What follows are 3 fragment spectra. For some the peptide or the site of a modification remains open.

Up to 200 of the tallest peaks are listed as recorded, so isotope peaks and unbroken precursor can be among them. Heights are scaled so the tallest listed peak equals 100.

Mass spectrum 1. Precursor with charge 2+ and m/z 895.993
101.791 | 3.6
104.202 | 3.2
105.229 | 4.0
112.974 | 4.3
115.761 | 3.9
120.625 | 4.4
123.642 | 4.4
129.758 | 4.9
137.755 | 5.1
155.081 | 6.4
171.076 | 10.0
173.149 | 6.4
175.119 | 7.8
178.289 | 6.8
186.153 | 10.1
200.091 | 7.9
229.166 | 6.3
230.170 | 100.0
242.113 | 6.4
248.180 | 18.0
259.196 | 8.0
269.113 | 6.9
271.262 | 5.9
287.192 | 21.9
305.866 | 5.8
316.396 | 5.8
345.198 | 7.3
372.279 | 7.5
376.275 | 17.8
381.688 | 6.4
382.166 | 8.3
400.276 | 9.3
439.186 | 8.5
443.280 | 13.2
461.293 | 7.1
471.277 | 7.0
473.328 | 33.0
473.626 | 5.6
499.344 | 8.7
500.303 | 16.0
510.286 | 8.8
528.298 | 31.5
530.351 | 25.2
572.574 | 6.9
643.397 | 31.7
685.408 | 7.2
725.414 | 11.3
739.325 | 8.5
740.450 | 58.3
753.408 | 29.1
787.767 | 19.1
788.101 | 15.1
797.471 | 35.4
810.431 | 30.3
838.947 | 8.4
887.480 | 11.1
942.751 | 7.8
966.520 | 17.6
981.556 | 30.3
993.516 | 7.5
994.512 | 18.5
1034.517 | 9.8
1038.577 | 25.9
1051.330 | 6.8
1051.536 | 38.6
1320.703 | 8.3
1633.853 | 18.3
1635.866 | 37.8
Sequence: [TMT6plex]-GPSGPQGPSGPP[Oxidation]GPK[TMT6plex] [fair]
Explained peaks:
* 155.08 = internal GP
* 171.08 = internal P[Oxidation]G
* 230.17 = whole tag
* 242.11 = internal PSG
* 259.20 = a1
* 287.19 = b1
* 376.28 = y1
* 443.28 = a3
* 471.28 = b3
* 473.33 = y2
* 500.30 = a4
* 510.29 = b4-H2O
* 528.30 = b4
* 530.35 = y3
* 643.40 = y4
* 725.41 = a6
* 740.45 = y5
* 753.41 = b6
* 797.47 = y6
* 810.43 = b7
* 887.48 = precursor-NH3^2
* 966.52 = a9
* 981.56 = y8
* 994.51 = b9
* 1034.52 = b10-NH3
* 1038.58 = y9
* 1051.54 = b10
* 1320.70 = y12

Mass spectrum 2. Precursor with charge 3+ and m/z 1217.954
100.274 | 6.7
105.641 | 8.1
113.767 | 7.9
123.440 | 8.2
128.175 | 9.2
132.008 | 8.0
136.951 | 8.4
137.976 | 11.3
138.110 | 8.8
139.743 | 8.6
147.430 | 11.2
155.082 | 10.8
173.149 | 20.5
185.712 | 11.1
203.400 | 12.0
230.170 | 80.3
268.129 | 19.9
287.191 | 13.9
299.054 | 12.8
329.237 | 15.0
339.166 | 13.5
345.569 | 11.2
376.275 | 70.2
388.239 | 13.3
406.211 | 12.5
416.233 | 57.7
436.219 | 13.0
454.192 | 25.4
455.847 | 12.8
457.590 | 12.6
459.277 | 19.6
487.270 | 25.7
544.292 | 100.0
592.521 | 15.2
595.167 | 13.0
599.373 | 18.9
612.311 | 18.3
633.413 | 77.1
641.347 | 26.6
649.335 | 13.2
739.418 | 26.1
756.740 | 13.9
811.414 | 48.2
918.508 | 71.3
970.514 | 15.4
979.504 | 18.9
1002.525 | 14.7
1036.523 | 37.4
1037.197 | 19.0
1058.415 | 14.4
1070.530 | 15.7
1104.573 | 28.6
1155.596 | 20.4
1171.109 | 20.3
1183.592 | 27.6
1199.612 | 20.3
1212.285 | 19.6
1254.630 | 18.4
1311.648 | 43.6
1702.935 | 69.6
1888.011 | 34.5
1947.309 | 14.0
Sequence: [TMT6plex]-GEAGPP[Oxidation]GPAGFAGPP[Oxidation]GADGQP[Oxidation]GAK[TMT6plex]GEP[Oxidation]GDTGVK[TMT6plex] [fair]
Explained peaks:
* 155.08 = internal GP
* 230.17 = whole tag
* 268.13 = internal GPP[Oxidation]
* 287.19 = b1
* 339.17 = internal AGPP[Oxidation]
* 376.28 = y1
* 388.24 = a2
* 416.23 = b2
* 436.22 = internal PP[Oxidation]GPA
* 454.19 = internal PP[Oxidation]GAD
* 459.28 = a3
* 487.27 = b3
* 544.29 = b4
* 599.37 = internal P[Oxidation]GAK[TMT6plex]
* 633.41 = y4
* 641.35 = b5
* 811.41 = b7
* 918.51 = y7
* 979.50 = b9
* 1036.52 = b10
* 1104.57 = y9
* 1155.60 = a11
* 1171.11 = y20^2
* 1183.59 = b11
* 1199.61 = y21^2
* 1212.29 = precursor-NH3^3
* 1254.63 = b12
* 1311.65 = b13
* 1702.94 = y13
* 1888.01 = y15

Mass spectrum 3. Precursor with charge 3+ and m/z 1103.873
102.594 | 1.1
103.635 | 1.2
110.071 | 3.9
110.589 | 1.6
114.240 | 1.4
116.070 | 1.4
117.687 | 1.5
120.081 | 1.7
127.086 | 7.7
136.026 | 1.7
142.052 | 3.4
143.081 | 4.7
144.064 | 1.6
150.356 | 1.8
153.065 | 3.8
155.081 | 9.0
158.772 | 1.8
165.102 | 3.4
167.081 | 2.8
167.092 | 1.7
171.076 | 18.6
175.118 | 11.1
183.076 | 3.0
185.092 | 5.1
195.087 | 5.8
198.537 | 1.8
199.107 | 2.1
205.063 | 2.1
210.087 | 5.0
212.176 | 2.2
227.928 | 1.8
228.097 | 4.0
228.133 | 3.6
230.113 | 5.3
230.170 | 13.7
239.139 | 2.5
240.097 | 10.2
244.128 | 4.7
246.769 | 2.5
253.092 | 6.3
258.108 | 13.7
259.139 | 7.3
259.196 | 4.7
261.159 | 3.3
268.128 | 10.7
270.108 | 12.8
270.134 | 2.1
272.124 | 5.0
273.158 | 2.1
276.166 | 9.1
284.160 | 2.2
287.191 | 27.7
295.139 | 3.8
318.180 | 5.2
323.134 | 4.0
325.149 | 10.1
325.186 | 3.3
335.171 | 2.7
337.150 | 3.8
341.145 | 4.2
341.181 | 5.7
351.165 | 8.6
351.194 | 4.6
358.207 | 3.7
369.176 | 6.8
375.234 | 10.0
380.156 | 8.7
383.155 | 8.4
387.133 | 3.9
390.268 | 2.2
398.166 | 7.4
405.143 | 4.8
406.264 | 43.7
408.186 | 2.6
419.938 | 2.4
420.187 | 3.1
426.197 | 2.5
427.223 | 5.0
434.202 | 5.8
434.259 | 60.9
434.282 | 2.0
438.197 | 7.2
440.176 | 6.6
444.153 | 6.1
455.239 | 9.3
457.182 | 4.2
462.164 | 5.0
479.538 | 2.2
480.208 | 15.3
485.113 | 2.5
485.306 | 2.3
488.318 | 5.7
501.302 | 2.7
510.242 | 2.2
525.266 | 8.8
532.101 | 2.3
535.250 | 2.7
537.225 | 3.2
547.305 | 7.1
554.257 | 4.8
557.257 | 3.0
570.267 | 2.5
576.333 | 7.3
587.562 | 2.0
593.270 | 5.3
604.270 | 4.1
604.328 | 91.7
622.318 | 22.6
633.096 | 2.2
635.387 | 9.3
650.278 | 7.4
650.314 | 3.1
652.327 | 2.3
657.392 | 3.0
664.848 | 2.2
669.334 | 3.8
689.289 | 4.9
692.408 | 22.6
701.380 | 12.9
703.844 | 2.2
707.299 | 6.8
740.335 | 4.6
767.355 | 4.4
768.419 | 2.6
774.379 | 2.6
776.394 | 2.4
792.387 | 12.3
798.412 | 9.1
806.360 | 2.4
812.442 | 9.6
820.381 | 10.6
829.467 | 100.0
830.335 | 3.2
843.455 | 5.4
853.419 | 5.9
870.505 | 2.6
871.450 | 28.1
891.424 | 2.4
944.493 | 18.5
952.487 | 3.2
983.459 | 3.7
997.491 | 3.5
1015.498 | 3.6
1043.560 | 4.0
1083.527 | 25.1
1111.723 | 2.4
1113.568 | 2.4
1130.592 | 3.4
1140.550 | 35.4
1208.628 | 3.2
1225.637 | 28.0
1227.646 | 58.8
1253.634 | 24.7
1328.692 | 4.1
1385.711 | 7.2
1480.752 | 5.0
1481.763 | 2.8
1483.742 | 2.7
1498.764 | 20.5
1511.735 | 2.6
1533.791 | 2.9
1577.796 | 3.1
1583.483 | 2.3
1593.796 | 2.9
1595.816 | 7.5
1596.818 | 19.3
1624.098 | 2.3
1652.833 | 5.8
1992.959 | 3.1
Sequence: [TMT6plex]-GFP[Oxidation]GPP[Oxidation]GPDGLP[Oxidation]GSM[Oxidation]GPP[Oxidation]GTPSVDHGFLVTR [fair]
Explained peaks:
* 110.07 = imm(H)
* 120.08 = imm(F)
* 127.09 = internal GP-CO
* 143.08 = internal P[Oxidation]G-CO
* 155.08 = internal GP
* 167.08 = internal PS-H2O
* 167.09 = internal HG-CO
* 171.08 = internal P[Oxidation]G
* 175.12 = y1
* 185.09 = internal PS
* 195.09 = internal HG
* 199.11 = internal TP
* 205.06 = internal M[Oxidation]G
* 230.17 = whole tag
* 240.10 = internal P[Oxidation]GS-H2O
* 253.09 = internal DH
* 258.11 = internal P[Oxidation]GS
* 259.14 = y2-NH3
* 259.20 = a1
* 261.16 = internal FL
* 268.13 = internal P[Oxidation]GP
* 270.11 = internal GPD
* 272.12 = internal P[Oxidation]GT
* 276.17 = y2
* 284.16 = internal GLP[Oxidation]
* 287.19 = b1
* 318.18 = internal GFL
* 325.15 = internal GPP[Oxidation]G
* 341.18 = internal GLP[Oxidation]G
* 358.21 = y3-NH3
* 369.18 = internal PP[Oxidation]GT
* 375.23 = y3
* 383.16 = internal P[Oxidation]GPD
* 405.14 = internal P[Oxidation]GSM[Oxidation]
* 406.26 = a2
* 434.26 = b2
* 438.20 = internal P[Oxidation]GPP[Oxidation]G
* 440.18 = internal P[Oxidation]GPDG
* 455.24 = internal HGFL
* 457.18 = internal DHGF
* 462.16 = internal P[Oxidation]GSM[Oxidation]G
* 480.21 = internal PP[Oxidation]GPD
* 488.32 = y4
* 535.25 = internal P[Oxidation]GPP[Oxidation]GP
* 537.23 = internal PP[Oxidation]GPDG
* 547.31 = b3
* 576.33 = a4
* 593.27 = internal PSVDHG
* 604.33 = b4
* 635.39 = y5
* 664.85 = y12^2
* 692.41 = y6
* 701.38 = b5
* 798.41 = y15^2
* 812.44 = y7-NH3
* 829.47 = y7
* 843.46 = a7
* 871.45 = b7
* 944.49 = y8
* 1043.56 = y9
* 1083.53 = b9
* 1113.57 = y10-NH3
* 1130.59 = y10
* 1140.55 = b10
* 1225.64 = a11
* 1227.65 = y11
* 1253.63 = b11
* 1328.69 = y12
* 1385.71 = y13
* 1480.75 = y14-H2O
* 1481.76 = y14-H2O M+1
* 1498.76 = y14
* 1577.80 = y15-H2O
* 1595.82 = y15
* 1652.83 = y16

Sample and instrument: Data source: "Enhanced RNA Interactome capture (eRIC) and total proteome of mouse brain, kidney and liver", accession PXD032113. The sample was obtained from Mus musculus. Organ cryosections UV-crosslinked (254 nm) or not, lysed, poly(A) RNPs captured on LNA2.T beads and RNase-eluted; SP3 digestion, TMT10plex labelling, high-pH fractionation; nano-LC C18 on Orbitrap Fusion Lumos, positive DDA. The peptides come from proteins digested with trypsin. Spectra from Orbitrap Fusion Lumos.